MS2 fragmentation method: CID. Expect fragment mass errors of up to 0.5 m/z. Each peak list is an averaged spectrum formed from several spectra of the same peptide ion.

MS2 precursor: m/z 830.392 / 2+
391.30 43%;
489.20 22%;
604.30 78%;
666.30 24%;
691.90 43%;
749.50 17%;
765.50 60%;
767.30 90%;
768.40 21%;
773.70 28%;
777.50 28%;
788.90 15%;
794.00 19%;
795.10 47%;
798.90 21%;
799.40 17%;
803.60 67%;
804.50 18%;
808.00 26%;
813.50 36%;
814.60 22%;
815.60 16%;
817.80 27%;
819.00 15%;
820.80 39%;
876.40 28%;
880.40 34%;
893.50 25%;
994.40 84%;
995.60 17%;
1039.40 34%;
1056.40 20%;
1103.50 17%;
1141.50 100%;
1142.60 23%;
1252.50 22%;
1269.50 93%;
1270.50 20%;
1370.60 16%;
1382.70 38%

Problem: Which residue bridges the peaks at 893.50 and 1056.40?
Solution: The distance between the peaks is 162.90, which fits the residue mass of tyrosine (Y), 163.06.

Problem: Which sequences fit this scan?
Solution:
- NYIQFNLYDQADR (confidence 99%)

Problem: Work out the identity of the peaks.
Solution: 489.20: y4, 604.30: y5, 767.30: y6, 880.40: y7, 994.40: y8, 1141.50: y9, 1269.50: y10, 1382.70: y11, 691.90: y11++, 391.30: b3, 666.30: b5, 893.50: b7, 1056.40: b8, 1370.60: b11, 1252.50: y10-NH3, 876.40: b7-NH3, 768.40: y6 13C, 995.60: y8 13C, 1142.60: y9 13C, 1270.50: y10 13C

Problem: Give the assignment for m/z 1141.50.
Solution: The peak at m/z 1141.50 is the ion y9, which here means the last 9 residues (FNLYDQADR), charge 1+.

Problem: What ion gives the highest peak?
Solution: Peak at m/z 1141.50, assigned y9: the last 9 residues (FNLYDQADR), charge 1+.

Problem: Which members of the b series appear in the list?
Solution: b3, b5, b7, b8 and b11.

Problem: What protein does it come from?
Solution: Probable 26S proteasome regulatory subunit rpn3 (rpn3, O42897), residues 219 to 231.